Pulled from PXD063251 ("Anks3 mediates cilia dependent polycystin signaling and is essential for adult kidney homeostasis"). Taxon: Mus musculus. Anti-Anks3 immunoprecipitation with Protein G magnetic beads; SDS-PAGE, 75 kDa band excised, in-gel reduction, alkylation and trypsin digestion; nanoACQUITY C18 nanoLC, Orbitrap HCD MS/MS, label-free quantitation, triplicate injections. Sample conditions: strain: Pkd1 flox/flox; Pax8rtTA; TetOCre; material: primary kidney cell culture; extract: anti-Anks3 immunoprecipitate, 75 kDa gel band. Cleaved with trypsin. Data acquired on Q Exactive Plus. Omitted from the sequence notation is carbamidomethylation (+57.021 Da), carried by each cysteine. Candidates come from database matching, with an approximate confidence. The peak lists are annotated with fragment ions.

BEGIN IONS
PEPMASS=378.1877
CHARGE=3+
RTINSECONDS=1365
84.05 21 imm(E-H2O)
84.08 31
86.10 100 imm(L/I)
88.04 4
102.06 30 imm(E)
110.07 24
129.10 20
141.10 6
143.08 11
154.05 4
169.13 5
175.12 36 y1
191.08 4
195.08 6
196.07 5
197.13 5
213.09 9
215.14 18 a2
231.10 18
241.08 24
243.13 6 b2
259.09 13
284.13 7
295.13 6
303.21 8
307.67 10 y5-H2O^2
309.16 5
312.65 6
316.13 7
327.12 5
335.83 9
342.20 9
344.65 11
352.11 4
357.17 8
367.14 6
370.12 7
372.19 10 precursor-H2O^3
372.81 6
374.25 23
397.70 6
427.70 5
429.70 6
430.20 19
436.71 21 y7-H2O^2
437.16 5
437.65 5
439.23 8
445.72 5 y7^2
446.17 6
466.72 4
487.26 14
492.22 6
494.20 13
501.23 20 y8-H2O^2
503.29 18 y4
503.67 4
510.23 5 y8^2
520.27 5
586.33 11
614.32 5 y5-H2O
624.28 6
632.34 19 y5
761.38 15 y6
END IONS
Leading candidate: LEEEENLTR
Probability: 0.99
Precursor mass error: +0.4 ppm; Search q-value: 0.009; Protein match: Leucine zipper protein 1 (Luzp1, Q8R4U7); Location: 96-104; Species: Mus musculus; Precursor neutral mass: 1131.541 Da; Order not fixed by the main ion series: N6-T8